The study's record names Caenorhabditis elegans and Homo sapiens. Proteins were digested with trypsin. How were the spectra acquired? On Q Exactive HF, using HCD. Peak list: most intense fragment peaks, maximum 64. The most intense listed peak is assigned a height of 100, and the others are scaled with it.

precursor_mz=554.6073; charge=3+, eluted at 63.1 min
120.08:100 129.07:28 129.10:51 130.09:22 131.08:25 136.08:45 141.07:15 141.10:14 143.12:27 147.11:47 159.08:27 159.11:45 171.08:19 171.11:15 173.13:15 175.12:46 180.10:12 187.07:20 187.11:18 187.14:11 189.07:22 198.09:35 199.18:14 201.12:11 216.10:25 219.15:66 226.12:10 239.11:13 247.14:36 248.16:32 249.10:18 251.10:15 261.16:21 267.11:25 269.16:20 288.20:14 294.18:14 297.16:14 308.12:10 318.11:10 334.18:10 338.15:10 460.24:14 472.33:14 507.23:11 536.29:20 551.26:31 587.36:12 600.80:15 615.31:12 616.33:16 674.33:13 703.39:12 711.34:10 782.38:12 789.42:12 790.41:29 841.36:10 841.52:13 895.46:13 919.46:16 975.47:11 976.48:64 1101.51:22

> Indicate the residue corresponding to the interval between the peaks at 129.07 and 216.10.
The interval measures 87.03 and matches serine (S), residue mass 87.03.

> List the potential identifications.
1. GASVFVAQDNHFQNK: 99%

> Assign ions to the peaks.
120.08 (imm. F) | 129.10 (y1-H2O) | 147.11 (y1) | 198.09 (b3-H2O) | 551.26 (y9 2+) | 129.07 (b2) | 131.08 (y2 2+) | 216.10 (b3) | 1101.51 (y9) | 130.09 (y1-NH3) | 261.16 (y2) | 536.29 (y4) | 600.80 (y10 2+) | 297.16 (b4-H2O) | 674.33 (y11 2+) | 507.23 (y8-NH3 2+) | 334.18 (internal SVF)
Probably co-isolated: MGESDDAILR (2+, m/z 553.76): 175.12 (y1) | 189.07 (b2) | 288.20 (y2) | 318.11 (b3) | 472.33 (y4) | 587.36 (y5) | 975.47 (y9)